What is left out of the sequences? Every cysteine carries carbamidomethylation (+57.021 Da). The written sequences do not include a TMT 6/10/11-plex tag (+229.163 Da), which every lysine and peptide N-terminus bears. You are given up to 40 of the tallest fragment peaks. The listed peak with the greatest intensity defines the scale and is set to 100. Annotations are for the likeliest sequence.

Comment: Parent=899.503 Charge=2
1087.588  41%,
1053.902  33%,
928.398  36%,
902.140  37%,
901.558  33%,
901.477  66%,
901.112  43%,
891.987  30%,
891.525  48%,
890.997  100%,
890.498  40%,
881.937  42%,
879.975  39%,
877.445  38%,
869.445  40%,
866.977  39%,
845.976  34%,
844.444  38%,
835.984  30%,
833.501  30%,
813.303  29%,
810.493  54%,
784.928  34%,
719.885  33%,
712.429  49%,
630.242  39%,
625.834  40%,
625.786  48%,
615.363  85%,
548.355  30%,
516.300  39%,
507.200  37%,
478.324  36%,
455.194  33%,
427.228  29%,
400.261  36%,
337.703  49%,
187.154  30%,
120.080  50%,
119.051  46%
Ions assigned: 548.36 y3 +ATK, 810.49 y5 +VY, 615.36 b4, 1087.59 b9, 890.50 prec-H2O++, 891.00 prec-NH3++
Peptide: AVTNSANTVYATK
Reliability: very low, 30%
Competing matches: other (medium, 70%)

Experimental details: EVs isolated from culture medium; proteins extracted with an exosome protein kit, reduced with DTT, alkylated with iodoacetamide, trypsin digested, C18 desalted, TMT labelled, HPLC fractionated, LC-MS/MS, MaxQuant. Sample conditions: organism: Haematococcus pluvialis; material: extracellular vesicles from culture medium; treatment: high light (350 µmol/m2/s) and sodium acetate (45 mM) stress; extract: exosome protein extraction kit, tryptic peptides; method: TMT labelling, HPLC fractionation, LC-MS/MS. Proteins were proteolysed with trypsin.